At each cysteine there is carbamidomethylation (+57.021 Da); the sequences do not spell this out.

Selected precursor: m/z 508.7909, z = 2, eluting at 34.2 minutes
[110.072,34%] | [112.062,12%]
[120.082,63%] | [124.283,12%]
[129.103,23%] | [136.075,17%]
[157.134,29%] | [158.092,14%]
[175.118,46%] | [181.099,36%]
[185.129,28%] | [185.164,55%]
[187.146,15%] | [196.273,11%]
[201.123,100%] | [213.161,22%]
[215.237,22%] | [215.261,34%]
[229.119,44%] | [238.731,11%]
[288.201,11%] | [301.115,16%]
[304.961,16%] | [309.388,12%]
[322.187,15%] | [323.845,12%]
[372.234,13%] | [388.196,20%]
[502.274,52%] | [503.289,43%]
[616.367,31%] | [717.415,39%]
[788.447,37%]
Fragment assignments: 175.118 y1+; 503.289 y5+; 616.367 y6+; 717.415 y7+; 788.447 y8+; 229.119 b2+; 158.092 y1-NH3+; 201.123 a2+
Top candidate: DLATLSVAAR [near certain, 99%]
Chemical formula: C43H77N13O15
Theoretical neutral mass: 1015.5662 Da
Precursor mass error: +1.0 ppm
Bonds covered: 5 of 9
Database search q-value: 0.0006

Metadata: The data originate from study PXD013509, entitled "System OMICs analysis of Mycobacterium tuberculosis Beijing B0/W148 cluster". Organism of origin: Mycobacterium tuberculosis. Proteogenomic and multi-omics characterisation of Mycobacterium tuberculosis strain RUS_B0, a representative of the Beijing B0/W148 cluster, compared with reference strain H37Rv. Label-free proteomics of cultured cells was combined with genome and RNA-seq data to find expression differences, correct gene start sites and identify new genes; the H37Rv proteome came from a separate dataset. Recorded for this sample: material: cells; medium: Middlebrook 7H9 with OADC; extract: whole-cell lysate, in-gel trypsin digest. Peptides were produced with trypsin as the protease. Instrument for these spectra: Q Exactive.